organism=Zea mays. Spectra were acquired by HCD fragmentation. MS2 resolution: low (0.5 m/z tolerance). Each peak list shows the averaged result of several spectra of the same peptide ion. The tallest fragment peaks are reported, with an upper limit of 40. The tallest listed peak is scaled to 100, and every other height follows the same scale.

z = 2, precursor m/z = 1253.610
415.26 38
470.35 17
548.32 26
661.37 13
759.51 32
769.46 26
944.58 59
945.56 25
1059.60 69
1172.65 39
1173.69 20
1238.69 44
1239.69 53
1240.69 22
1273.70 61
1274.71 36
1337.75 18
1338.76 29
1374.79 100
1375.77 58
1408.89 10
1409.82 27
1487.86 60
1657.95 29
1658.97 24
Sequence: IWDMDSTGLLTTIDADGGLTASPR
Assignment confidence: 90%
Modifications: none; Calculated mass: 2505.2057 Da; Bond coverage: 9 of 23
Peak labels:
415.26 38 b3+
470.35 17 unassigned
548.32 26 unassigned
661.37 13 b5+
759.51 32 unassigned
769.46 26 unassigned
944.58 59 y10+
945.56 25 y10+ M+1
1059.60 69 y11+
1172.65 39 y12+
1173.69 20 y12+ M+1
1238.69 44 unassigned
1239.69 53 unassigned
1240.69 22 unassigned
1273.70 61 y13+
1274.71 36 y13+ M+1
1337.75 18 unassigned
1338.76 29 unassigned
1374.79 100 y14+
1375.77 58 y14+ M+1
1408.89 10 unassigned
1409.82 27 unassigned
1487.86 60 y15+
1657.95 29 y17+
1658.97 24 y17+ M+1